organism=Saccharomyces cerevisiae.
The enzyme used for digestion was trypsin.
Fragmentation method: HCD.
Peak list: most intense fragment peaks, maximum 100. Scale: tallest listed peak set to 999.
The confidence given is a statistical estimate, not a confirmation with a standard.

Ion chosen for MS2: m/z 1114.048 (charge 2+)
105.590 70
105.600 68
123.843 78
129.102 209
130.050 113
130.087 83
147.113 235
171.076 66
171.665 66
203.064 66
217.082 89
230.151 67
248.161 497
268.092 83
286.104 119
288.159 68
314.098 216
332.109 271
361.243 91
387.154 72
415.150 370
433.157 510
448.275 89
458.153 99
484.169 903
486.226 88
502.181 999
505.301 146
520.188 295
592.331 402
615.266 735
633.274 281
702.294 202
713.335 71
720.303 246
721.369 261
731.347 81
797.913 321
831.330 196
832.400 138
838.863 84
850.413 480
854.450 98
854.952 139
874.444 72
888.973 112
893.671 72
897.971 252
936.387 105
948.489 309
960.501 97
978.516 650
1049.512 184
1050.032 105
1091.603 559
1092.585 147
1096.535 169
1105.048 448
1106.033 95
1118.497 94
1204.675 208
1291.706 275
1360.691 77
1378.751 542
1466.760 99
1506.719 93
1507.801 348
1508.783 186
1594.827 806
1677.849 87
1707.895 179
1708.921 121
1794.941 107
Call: (ac)-SSDTSLSESSLLKEESGSLTK, 99%
PTMs: acetylation on the N-terminus
Elemental formula: C91H155N23O41
Theoretical neutral mass: 2226.0751 Da
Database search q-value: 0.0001
Source protein: Mitochondrial carnitine carrier (CRC1, Q12289)
Taxon: Saccharomyces cerevisiae
Observed mass: 2226.081 Da
Fragment assignments: 147.113 y_1 | 248.161 y_2 | 361.243 y_3 | 448.275 y_4 | 505.301 y_5 | 592.331 y_6 | 721.369 y_7 | 850.413 y_8 | 978.516 y_9 | 1091.603 y_10 | 1204.675 y_11 | 1291.706 y_12 | 1378.751 y_13 | 1507.801 y_14 | 1594.827 y_15 | 797.913 y_15++ | 1707.895 y_16 | 854.450 y_16++ | 1794.941 y_17 | 897.971 y_17++ | 948.489 y_18++ | 1049.512 y_20++ | 130.050 b_1 | 217.082 b_2 | 332.109 b_3 | 433.157 b_4 | 520.188 b_5 | 633.274 b_6 | 720.303 b_7 | 936.387 b_9 | 1506.719 b_14 | 129.102 y_1-H2O | 130.087 y_1-NH3 | 230.151 y_2-H2O | 832.400 y_8-H2O | 960.501 y_9-H2O | 888.973 y_17-H2O++ | 314.098 b_3-H2O | 415.150 b_4-H2O | 502.181 b_5-H2O | 615.266 b_6-H2O | 702.294 b_7-H2O | 831.330 b_8-H2O | 1118.497 b_11-H2O | 1105.048 precursor-H2O++ | 854.952 y_16++ M+1